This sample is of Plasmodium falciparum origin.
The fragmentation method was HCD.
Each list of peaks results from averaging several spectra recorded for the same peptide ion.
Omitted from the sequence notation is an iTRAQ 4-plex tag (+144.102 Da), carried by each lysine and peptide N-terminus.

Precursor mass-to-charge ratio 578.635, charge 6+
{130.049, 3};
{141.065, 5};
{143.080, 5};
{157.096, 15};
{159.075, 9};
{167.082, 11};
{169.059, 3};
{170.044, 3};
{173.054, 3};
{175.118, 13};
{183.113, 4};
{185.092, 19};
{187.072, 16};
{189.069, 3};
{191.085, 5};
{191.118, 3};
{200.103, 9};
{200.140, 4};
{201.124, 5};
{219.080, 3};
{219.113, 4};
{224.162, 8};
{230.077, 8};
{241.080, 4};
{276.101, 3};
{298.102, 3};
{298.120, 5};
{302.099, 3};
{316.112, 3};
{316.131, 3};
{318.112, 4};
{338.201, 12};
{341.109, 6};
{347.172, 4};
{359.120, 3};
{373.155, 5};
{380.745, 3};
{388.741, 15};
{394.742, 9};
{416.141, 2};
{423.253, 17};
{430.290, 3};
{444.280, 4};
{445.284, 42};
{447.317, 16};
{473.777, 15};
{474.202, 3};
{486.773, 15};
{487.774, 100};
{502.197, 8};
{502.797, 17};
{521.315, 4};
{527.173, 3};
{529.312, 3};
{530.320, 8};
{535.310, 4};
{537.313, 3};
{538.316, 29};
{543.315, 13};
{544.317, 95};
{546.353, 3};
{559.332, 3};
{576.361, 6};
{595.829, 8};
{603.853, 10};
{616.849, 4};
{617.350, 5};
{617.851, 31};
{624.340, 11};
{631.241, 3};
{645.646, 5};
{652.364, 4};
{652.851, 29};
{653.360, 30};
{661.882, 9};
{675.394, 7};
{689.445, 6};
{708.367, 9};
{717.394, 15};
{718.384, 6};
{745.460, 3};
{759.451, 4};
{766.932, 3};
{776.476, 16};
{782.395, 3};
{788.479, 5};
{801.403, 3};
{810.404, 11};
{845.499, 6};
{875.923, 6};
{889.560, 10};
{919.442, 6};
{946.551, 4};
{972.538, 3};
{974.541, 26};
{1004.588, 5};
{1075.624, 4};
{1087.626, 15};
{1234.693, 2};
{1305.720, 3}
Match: KEELGELFAQVPSMGEEGGDADLSIEKR
Assignment confidence: 98%
Mods: only the fixed ones
Elemental formula: C141[13C]9H244N37[15N]3O51S
Share of listed intensity explained: 84%
Backbone bonds with an ion: 24 of 27
Fragment ions:
ion	m/z
int(PS-CO)	157.096
int(GE-CO)	159.075
int(PS-H2O)	167.082
int(GE-H2O)	169.059
int(GD)	173.054
y1	175.118
int(LS-H2O)	183.113
int(PS)	185.092
int(GE)	187.072
int(MG)	189.069
int(SM-CO)	191.085
int(FA-CO)	191.118
int(AQ)	200.103
int(LS)	201.124
int(SM)	219.080
int(FA)	219.113
y2^2	224.162
int(GGD)	230.077
int(SMG)	276.101
int(GEE-H2O)	298.102
int(PSM-H2O)	298.120
int(DAD)	302.099
int(GEE)	316.112
int(PSM)	316.131
int(MGE)	318.112
b3^2	338.201
int(FAQ)	347.172
int(EGGD)	359.120
int(PSMG)	373.155
y5^2	388.741
b4^2	394.742
b5^2	423.253
y2-NH3	430.290
y6^2	445.284
y2	447.317
b6^2	487.774
int(PSMGE)	502.197
y7^2	502.797
b7-H2O^2	535.310
y8^2	538.316
b7^2	544.317
b2	546.353
y3-NH3	559.332
y3	576.361
y9^2	595.829
b8^2	617.851
y10^2	624.340
int(PSMGEE)	631.241
y17^3	645.646
y11^2	652.851
y11^2 iso1	653.360
b3	675.394
y4	689.445
b10^2	717.394
y5-NH3	759.451
b11^2	766.932
y5	776.476
b4	788.479
y14-H2O^2	801.403
y14^2	810.404
b5	845.499
y15^2	875.923
y6	889.560
y16^2	919.442
a6	946.551
b6	974.541
y7	1004.588
y8	1075.624
b7	1087.626
b8	1234.693
b9	1305.720